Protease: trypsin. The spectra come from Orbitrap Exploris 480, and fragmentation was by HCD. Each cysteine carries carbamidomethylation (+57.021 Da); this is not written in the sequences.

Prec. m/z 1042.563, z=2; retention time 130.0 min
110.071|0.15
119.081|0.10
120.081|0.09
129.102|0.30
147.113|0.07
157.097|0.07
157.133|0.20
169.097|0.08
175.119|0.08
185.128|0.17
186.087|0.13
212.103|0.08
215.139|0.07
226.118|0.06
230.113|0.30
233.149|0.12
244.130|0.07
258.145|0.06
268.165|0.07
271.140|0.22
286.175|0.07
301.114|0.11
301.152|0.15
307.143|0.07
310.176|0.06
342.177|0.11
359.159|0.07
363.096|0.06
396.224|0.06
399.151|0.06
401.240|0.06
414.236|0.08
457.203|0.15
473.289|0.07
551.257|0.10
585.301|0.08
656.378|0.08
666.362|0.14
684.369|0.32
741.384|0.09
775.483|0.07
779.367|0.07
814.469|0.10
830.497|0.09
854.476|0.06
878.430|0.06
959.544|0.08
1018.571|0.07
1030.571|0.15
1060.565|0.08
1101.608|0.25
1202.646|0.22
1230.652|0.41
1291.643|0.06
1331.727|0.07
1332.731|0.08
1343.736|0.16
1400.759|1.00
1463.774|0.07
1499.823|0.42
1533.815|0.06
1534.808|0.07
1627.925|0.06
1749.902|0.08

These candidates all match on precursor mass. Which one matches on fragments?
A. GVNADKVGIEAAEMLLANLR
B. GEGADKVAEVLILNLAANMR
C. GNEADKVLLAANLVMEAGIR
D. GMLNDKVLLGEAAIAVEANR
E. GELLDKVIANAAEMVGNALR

Choice A, GVNADKVGIEAAEMLLANLR. Counting the matched b and y ions gives 20 for A, 1 for B, 2 for C, 1 for D and 2 for E.

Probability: 0.99
Peak labels:
129.102  a2
157.097  b2
157.133  int. LA-CO
175.119  y1
185.128  int. LA
186.087  int. NA
244.130  int. DK
271.140  b3
301.114  int. NAD
342.177  b4
414.236  int. ADKV
457.203  b5
473.289  y4
585.301  b6
656.378  a7
666.362  b7-H2O
684.369  b7
741.384  b8
814.469  y15 2+
830.497  y7
854.476  b9
959.544  y8
1030.571  y9
1101.608  y10
1230.652  y11
1343.736  y12
1400.759  y13
1499.823  y14
1627.925  y15